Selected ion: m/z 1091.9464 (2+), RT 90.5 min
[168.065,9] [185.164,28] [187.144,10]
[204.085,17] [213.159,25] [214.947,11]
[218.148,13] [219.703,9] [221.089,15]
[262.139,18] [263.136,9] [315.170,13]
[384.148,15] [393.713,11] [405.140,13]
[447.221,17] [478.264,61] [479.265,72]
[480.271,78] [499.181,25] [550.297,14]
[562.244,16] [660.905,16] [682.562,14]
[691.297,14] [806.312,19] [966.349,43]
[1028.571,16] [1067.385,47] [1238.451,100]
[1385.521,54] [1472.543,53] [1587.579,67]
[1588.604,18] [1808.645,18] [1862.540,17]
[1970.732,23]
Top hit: LVYGYDSFGNTC(+57.02)DEDNADK (near certain, 99%)
Theoretical neutral mass: 2181.8797 Da | Error: -0.7 ppm | Explained intensity: 55% | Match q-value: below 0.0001 | Protein: Choline transporter-like protein (MEDL_39731, A0A8S3TC62) | Position in protein: 61-79 | Species: Mytilus edulis | Measured neutral mass: 2181.878 Da
Matched peaks:
  1238.451 y11
  1587.579 y14
  1385.521 y12
  1472.543 y13
  1067.385 y9
  966.349 y8
  185.164 a2
  499.181 internal-YGYD
  213.159 b2
  1970.732 y17
  806.312 y7
  262.139 y2
  447.221 y4
  562.244 y5
  221.089 internal-YG
  263.136 internal-VY

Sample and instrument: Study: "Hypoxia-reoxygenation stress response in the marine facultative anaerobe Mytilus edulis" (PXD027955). Sample organism: Mytilus edulis. Experimental condition: material: digestive gland mitochondria; extract: phosphoprotein enrichment; treatment: normoxic control. The proteins were cleaved with trypsin. Which instrument? Q Exactive.